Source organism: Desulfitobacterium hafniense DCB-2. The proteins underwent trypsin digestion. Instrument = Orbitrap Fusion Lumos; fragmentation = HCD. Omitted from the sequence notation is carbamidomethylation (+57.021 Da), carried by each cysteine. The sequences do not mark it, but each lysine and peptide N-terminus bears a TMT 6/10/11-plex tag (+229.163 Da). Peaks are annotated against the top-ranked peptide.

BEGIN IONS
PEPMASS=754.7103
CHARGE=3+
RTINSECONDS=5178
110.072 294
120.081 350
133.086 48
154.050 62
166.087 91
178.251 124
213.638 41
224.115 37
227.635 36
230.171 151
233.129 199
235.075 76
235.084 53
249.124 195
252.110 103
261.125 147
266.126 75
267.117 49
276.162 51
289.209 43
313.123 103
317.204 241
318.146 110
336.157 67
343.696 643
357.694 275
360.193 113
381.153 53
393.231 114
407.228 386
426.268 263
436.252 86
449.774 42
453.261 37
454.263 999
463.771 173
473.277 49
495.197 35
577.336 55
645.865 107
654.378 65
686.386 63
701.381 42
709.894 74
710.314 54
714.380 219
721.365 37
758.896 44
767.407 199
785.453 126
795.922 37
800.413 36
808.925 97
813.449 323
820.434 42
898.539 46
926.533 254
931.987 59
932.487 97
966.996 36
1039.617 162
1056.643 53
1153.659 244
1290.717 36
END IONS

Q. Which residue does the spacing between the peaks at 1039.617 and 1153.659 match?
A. The gap equals 114.042 and corresponds to asparagine (N), which has a residue mass of 114.043.

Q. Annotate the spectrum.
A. 166.087 [y1] | 313.123 [y2] | 317.204 [b1] | 454.263 [b2] | 227.635 [b2²⁺] | 276.162 [b3²⁺] | 714.380 [b4] | 357.694 [b4²⁺] | 813.449 [b5] | 407.228 [b5²⁺] | 926.533 [b6] | 463.771 [b6²⁺] | 1039.617 [b7] | 1153.659 [b8] | 577.336 [b8²⁺] | 1290.717 [b9] | 645.865 [b9²⁺] | 709.894 [b10²⁺] | 767.407 [b11²⁺] | 931.987 [b14²⁺] | 249.124 [y2-CH4SO] | 336.157 [y3-CH4SO] | 436.252 [b2-H2O] | 701.381 [b10-NH3²⁺] | 758.896 [b11-NH3²⁺] | 808.925 [b12-H2O²⁺] | 966.996 [b15-NH3²⁺] | 289.209 [a1] | 426.268 [a2] | 686.386 [a4] | 785.453 [a5] | 898.539 [a6] | 224.115 [internal-NH-CO] | 233.129 [internal-PY-CO] | 235.075 [internal-SM(ox)] | 252.110 [internal-NH] | 261.125 [internal-PY] | 266.126 [internal-HQ] | 360.193 [internal-PYV] | 381.153 [internal-HQD] | 473.277 [internal-PYVL] | 495.197 [internal-NHQD] | 110.072 [immonium H] | 120.081 [immonium F] | 230.171 [tag ion] | 932.487 [b14²⁺ iso1]

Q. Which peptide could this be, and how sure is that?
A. {"SHPYVLLNHQDTLDSM(ox)F": "99%"}

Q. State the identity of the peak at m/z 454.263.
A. At m/z 454.263 the ion is b2, which denotes the first 2 residues (SH), charge 1+.